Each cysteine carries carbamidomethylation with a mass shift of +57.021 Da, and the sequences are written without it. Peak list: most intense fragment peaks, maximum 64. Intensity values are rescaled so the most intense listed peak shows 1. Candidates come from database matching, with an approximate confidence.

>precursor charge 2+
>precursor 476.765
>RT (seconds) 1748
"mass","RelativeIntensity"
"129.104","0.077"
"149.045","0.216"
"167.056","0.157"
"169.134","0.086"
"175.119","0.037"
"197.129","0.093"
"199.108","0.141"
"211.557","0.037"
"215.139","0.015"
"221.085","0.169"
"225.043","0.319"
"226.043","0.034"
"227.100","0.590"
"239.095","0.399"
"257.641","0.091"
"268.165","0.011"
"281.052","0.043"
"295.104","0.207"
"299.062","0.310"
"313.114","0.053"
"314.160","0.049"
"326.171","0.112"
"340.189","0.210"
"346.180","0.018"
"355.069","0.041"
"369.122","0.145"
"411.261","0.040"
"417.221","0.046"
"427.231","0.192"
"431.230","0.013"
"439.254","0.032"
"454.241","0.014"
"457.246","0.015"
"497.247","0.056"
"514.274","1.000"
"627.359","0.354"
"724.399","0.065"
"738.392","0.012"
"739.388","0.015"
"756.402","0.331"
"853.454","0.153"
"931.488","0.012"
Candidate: VPELPAGNR 0.99
Modified residues: none | Theoretical neutral mass: 951.5138 Da | Backbone bonds with an ion: 7 of 8 | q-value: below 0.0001 | Taxon: Brucella abortus | Neutral mass: 951.515 Da | Residues the ladder does not order: G7-N8
Annotated peaks:
- a2, 169.134
- y1, 175.119
- b2, 197.129
- y5^2+, 257.641
- b3, 326.171
- int(PEL), 340.189
- y3, 346.180
- a4, 411.261
- y4, 417.221
- y8^2+, 427.231
- b4, 439.254
- y5-17, 497.247
- y5, 514.274
- y6, 627.359
- y7-18, 738.392
- y7, 756.402
- y8, 853.454

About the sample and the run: The sample derives from Brucella abortus. Digestion protease: trypsin. For these measurements the instrument was Q Exactive.